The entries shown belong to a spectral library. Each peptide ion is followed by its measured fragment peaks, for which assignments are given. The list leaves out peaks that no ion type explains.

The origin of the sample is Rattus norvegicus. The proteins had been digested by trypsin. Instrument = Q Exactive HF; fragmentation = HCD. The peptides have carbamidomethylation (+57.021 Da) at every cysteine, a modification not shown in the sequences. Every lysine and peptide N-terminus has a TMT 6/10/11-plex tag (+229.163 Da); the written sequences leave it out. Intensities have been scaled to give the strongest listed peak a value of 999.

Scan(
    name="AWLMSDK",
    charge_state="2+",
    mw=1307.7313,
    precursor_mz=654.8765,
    moz=[230.1707,273.2131,301.2084,376.2767,487.2890,491.3057,560.3291,578.3397,600.3698,645.8796,709.3757,731.4113,822.4629,933.4696,1008.5463],
    abundance=[999,137,394,857,153,52,57,98,126,66,145,83,105,141,164],
    ion=["tag ion","a1","b1","y1","b2","y2","y3-H2O","y3","b3","prec-H2O^2","y4","b4","y5","b6","y6"]
)
Confidence: confident

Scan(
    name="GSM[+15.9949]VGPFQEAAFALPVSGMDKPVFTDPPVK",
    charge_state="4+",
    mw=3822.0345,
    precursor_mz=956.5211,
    moz=[120.0810,169.1338,197.1292,219.1132,230.1710,258.1094,290.1513,329.1460,335.2281,373.1899,376.2768,502.2302,521.2609,572.3960,620.3284,669.4513,677.3504,793.4904,921.4714,945.0330,988.5417,1049.5214,1086.6149,1087.1133,1143.1516,1179.6233,1221.6199,1228.7007,1249.6029,1320.6542,1651.8319],
    abundance=[110,42,38,26,60,58,37,57,147,35,100,29,37,81,117,999,146,91,162,38,31,48,295,447,34,32,28,30,27,51,37],
    ion=["immonium F","internal-PV-CO","internal-PV","internal-AF","tag ion","internal-QE","internal-AAF","internal-QEA","y4^2","internal-PFQ","y1","internal-PFQE","b3","y3","b4","y4","b5","y10^2","b7","y13^2","y14^2","b8","y16^2","y16^2 13C","y17^2","y29^3","a10","y9","b10","b11","b14"]
)
Confidence: confident